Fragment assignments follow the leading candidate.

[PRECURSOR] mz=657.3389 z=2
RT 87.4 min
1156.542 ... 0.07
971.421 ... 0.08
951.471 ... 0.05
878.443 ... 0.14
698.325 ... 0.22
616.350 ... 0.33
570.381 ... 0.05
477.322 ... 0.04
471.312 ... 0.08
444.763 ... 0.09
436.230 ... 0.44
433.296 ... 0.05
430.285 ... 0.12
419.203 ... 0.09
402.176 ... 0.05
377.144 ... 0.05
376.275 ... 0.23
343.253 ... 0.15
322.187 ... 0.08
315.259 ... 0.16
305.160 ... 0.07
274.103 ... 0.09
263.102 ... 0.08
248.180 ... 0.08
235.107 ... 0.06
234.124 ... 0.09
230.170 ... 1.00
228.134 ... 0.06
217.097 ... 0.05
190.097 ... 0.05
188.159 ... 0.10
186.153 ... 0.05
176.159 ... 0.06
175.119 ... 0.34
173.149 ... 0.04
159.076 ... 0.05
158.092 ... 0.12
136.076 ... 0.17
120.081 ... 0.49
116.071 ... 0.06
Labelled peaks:
tag ion 230.170
Imm-F 120.081
y3 436.230
y1 175.119
b4 616.350
y5 698.325
a1 315.259
b1 343.253
b6 878.443
y1-17 158.092
b2 430.285
y3-17 419.203
internal SAD 274.103
y2 322.187
y8 971.421
internal DF 263.102
y2-17 305.160
internal DF-28 235.107
internal FDN 377.144
internal SA 159.076
Putative peptide: (+229.16)-ISADFDNFR [0.99]
Formula: C56[13C]4H89N14[15N]O18; Monoisotopic mass: 1312.6615 Da; Precursor error: +1.4 ppm; Explained intensity: 73%

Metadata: For digestion, trypsin was used. Recorded with HCD fragmentation (instrument: Q Exactive).